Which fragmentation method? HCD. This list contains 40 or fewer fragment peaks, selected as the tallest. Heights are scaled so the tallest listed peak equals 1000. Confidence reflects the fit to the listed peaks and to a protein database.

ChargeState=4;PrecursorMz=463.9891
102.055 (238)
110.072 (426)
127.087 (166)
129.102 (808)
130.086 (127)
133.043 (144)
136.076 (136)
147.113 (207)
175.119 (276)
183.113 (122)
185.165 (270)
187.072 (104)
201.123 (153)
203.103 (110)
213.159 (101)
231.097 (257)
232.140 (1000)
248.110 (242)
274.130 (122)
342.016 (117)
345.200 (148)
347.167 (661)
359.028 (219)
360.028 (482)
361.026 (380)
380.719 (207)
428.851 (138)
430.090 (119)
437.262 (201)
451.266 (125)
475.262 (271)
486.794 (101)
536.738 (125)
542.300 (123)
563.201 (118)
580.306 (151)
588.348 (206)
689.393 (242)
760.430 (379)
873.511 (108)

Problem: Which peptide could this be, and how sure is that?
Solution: GPHC(+57.02)AQTEVIATLKN(+0.98)GR
Confidence: 99%

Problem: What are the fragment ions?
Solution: y1 at 175.119; y2 at 232.140; y3 at 347.167; y4 at 475.262; y5 at 588.348; y6 at 689.393; y6^2+ at 345.200; y7 at 760.430; y7^2+ at 380.719; y8 at 873.511; y8^2+ at 437.262; y9^2+ at 486.794; b3-H2O at 274.130; a2 at 127.087; internal VI-CO at 185.165; internal TE-CO at 203.103; internal VI at 213.159; internal TE at 231.097; Imm-E at 102.055; Imm-H at 110.072; Imm-C(cam) at 133.043

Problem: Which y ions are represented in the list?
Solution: y1, y2, y3, y4, y5, y6, y7, y8 and y9.